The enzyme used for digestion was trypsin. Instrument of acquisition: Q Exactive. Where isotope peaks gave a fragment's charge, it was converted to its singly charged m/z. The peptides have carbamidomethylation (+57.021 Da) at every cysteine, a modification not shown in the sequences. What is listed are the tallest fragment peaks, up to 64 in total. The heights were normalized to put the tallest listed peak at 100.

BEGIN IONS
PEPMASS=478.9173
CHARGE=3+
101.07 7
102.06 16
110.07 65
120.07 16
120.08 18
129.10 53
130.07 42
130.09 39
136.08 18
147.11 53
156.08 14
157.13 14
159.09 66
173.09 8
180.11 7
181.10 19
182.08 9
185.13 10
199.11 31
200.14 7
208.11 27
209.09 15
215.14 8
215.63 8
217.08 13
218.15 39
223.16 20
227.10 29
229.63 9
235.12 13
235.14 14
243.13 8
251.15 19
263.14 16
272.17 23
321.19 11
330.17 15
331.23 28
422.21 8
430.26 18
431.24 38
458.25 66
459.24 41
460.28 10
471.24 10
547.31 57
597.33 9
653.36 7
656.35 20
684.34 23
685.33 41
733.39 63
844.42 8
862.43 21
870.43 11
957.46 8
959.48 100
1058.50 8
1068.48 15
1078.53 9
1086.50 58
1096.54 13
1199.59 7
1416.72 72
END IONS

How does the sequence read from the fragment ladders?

The precursor sits at m/z 478.9173 with charge 3+, so the neutral mass is 1433.730 Da.

y ladder from the C-terminus, baseline water + proton = 19.018:
y1 147.11: +128.09 = K
y2 218.15: +71.04 = A
y3 331.23: +113.08 = L/I
y4 460.28: +129.05 = E
y5 547.31: +87.03 = S
y6 733.39: +186.08 = W
y7 862.43: +129.04 = E
y8 959.48: +97.05 = P
y9 1096.54: +137.06 = H
The whole peptide (MH+) lies 338.20 above the last y ion, matching an unassigned stretch

So far the sequence reads (338.20 Da)HPEWSELAK, with masses in place of the unread parts. Read L as L or I.

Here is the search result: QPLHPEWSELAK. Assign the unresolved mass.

- QPL: calculated 338.195, observed 338.20
Whole peptide: calculated 1433.730 Da, measured 1433.730.

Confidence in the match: 99%
Ions assigned:
y8: 959.48
immonium W: 159.09
b4-18: 458.25
immonium H: 110.07
y6: 733.39
b9-18: 1086.50
y5: 547.31
y1-18: 129.10
y1: 147.11
b4-17: 459.24
b6-17: 685.33
y1-17: 130.09
y2: 218.15
internal-PE-28: 199.11
internal-PE: 227.10
y3: 331.23
b2-18: 208.11
b6-18: 684.34
y7: 862.43
internal-LH-28: 223.16
internal-LH: 251.15
immonium E: 102.06
b2-17: 209.09
internal-SEL: 330.17
internal-LA-28: 157.13
internal-HP: 235.12
y9: 1096.54
internal-SE: 217.08
b3-18: 321.19
b7-18: 870.43
internal-LA: 185.13
y8-18^2+: 471.24
y4: 460.28
y9-18: 1078.53
b4-18^2+: 229.63
internal-EL: 243.13
internal-EL-28: 215.14
y7-18: 844.42
b8-18: 957.46
a1: 101.07
y2-18: 200.14
b10-18: 1199.59